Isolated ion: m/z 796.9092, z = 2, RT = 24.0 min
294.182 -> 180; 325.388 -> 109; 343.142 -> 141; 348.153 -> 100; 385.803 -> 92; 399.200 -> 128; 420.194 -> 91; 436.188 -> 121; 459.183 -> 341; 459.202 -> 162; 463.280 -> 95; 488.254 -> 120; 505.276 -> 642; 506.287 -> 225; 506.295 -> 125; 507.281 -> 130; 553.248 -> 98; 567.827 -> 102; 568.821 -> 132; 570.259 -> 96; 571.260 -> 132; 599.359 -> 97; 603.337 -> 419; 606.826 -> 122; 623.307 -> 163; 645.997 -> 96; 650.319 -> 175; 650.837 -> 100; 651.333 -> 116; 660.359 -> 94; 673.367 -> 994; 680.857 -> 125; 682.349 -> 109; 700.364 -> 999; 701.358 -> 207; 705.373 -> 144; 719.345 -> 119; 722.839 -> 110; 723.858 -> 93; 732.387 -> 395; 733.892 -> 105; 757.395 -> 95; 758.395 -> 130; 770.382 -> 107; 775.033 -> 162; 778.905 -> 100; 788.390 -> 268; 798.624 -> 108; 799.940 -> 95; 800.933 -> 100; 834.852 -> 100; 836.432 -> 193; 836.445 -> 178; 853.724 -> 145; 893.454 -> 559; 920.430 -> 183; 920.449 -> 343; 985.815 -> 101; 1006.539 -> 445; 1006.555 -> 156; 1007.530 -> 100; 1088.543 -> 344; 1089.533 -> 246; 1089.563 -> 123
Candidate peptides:
#1 [+42.0106]-SSGNAKIGYPAPNFK	0.99
Modifications: acetylation on the N-terminus
Formula: C72H109N19O22
Error: +2.8 ppm
Matched intensity: 56%
Bond coverage: 11 of 14
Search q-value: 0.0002
Source protein: Peroxiredoxin-1 (Prdx1, P35700)
Order taken from the database: S2-G3, P10-A11, P12-N13
Fragment ions: 294.182 [y2] | 459.183 [b5] | 488.254 [y4-NH3] | 505.276 [y4] | 567.827 [y10++] | 570.259 [b6-NH3] | 603.337 [y11++] | 650.319 [b13++] | 660.359 [y12++] | 673.367 [y6] | 682.349 [b7-H2O] | 700.364 [b7] | 723.858 [b14++] | 732.387 [y14++] | 757.395 [b8] | 788.390 [parent-NH3++] | 836.432 [y7] | 893.454 [y8] | 920.449 [b9] | 1006.539 [y9] | 1088.543 [b11]

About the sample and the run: Taxon: Mus musculus. Sample conditions: material: liver; extract: endogenous peptide extract. Peptides analyzed as is, no protease digest. Measured on timsTOF HT.